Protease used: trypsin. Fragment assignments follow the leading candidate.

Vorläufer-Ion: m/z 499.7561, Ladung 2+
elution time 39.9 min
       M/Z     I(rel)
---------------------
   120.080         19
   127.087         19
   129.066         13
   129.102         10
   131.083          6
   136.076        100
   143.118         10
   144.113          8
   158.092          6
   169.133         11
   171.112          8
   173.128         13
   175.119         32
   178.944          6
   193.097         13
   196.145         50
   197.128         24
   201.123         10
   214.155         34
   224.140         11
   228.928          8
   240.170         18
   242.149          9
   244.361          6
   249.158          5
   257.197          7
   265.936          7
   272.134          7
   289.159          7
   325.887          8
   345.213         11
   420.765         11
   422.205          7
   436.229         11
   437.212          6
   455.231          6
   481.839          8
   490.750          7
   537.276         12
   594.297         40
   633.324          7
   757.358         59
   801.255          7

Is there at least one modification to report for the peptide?
No, nothing to report.

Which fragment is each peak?
m/z 175.12: y1
m/z 289.16: y2
m/z 436.23: y3
m/z 537.28: y4
m/z 594.30: y5
m/z 757.36: y6
m/z 242.15: b2
m/z 158.09: y1-17
m/z 272.13: y2-17
m/z 224.14: b2-18
m/z 214.16: a2
m/z 490.75: precursor-18^2
m/z 120.08: imm. F
m/z 136.08: imm. Y

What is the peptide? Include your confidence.
#1 QIYGTFNR (firm, 99%)

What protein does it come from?
Dynein heavy chain, cytoplasmic (PTSG_06350, F2UCN3, Salpingoeca rosetta), residues 2674 to 2681 (not unique: other genes encoding it, 1).

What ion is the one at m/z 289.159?
m/z 289.159 = y2; the last 2 residues (NR), charge 1+.

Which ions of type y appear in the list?
y1, y2, y3, y4, y5 and y6.